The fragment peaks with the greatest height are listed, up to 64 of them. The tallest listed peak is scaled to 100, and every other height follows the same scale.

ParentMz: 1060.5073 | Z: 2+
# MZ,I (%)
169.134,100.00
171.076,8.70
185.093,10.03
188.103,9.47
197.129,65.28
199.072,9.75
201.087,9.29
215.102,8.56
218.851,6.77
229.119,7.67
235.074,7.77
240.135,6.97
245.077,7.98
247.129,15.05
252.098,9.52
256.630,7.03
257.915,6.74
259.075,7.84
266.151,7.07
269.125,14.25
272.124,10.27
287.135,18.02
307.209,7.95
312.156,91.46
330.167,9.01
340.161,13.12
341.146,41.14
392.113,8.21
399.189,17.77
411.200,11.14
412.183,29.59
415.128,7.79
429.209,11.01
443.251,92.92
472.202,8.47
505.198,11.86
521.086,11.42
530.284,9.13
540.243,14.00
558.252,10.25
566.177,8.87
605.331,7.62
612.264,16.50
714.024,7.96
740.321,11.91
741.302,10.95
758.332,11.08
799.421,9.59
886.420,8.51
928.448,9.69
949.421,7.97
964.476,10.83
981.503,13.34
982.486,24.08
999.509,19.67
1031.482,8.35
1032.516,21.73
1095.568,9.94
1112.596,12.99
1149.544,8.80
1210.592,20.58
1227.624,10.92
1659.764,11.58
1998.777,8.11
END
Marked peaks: 169.13 (internal-PV-CO); 185.09 (internal-SP); 188.10 (a2); 197.13 (internal-PV); 199.07 (b2-NH3); 201.09 (internal-AE); 215.10 (internal-VD); 229.12 (y2-H2O); 235.07 (internal-M[Oxidation]S); 245.08 (internal-DE); 247.13 (y2); 269.13 (b3-H2O); 272.12 (internal-AAE); 287.14 (b3); 312.16 (internal-PVD); 340.16 (b4-H2O); 341.15 (b4-NH3); 392.11 (internal-DEM[Oxidation]); 399.19 (internal-SPVD); 411.20 (b5-H2O); 412.18 (b5-NH3); 429.21 (b5); 443.25 (y4); 505.20 (internal-LDEM[Oxidation]); 530.28 (y5); 540.24 (b6-H2O); 558.25 (b6); 612.26 (b7-NH3); 740.32 (b8-H2O); 741.30 (b8-NH3); 758.33 (b8); 886.42 (b9); 928.45 (b18-H2O 2+); 981.50 (b10-H2O); 982.49 (b10-NH3); 999.51 (b10); 1095.57 (b11-NH3); 1112.60 (b11); 1210.59 (b12-NH3); 1227.62 (b12); 1659.76 (b16-H2O)
Best candidate: QSAAAEAEKILDEM[Oxidation]SSPVDL (near certain)
Molecular formula: C88H146N22O36S; Precursor error: +0.5 ppm; Cleavages seen: 11 of 19; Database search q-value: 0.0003; Protein: T-complex protein 1 subunit delta (cct-4, P47208); Protein's organism: Caenorhabditis elegans

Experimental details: Organism: Caenorhabditis elegans. Conditions of this sample: strain: syp-4::ha(ie29); gfp::cosa-1(meIs8); genotype: HA-tagged SYP-4, GFP-tagged COSA-1; material: meiotic nuclei from germline; time: young adult (48 hours after L1); medium: peptone-enriched nematode growth medium with E. coli OP50; treatment: bait: anti-HA antibody (SYP-4::HA); extract: anti-HA immunoprecipitation, in-gel digestion. Proteolytic enzyme: chymotrypsin.